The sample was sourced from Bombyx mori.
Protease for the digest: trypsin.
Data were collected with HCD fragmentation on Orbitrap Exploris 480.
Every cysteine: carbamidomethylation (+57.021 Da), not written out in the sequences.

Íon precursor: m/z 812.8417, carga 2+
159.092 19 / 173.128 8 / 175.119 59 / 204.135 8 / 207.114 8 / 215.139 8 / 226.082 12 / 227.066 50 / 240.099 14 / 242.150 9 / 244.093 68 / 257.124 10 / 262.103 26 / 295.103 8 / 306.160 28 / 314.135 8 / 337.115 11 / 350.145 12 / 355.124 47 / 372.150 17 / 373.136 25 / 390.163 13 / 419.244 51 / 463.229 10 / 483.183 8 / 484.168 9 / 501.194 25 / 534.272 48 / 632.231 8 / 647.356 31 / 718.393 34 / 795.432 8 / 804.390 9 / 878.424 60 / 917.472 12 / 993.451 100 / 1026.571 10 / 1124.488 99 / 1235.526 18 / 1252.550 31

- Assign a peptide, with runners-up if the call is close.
    (+42.01)-SDQQMDCALDLMR [0.99]

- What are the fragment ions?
  175.119 [y1], 227.066 [b2-H2O], 244.093 [internal DQ], 257.124 [internal QQ], 306.160 [y2], 355.124 [b3-H2O], 372.150 [internal DQQ], 373.136 [b3], 419.244 [y3], 483.183 [b4-H2O], 484.168 [b4-NH3], 501.194 [b4], 534.272 [y4], 632.231 [b5], 647.356 [y5], 718.393 [y6], 878.424 [y7], 993.451 [y8], 1124.488 [y9], 1235.526 [y10-NH3], 1252.550 [y10]

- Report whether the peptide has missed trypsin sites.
  Zero.

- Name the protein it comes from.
  F-actin-capping protein subunit beta (732972, Q1HPW1), residues 2 to 14.

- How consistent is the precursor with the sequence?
  The error is -0.2 ppm, given a calculated m/z of 812.8418.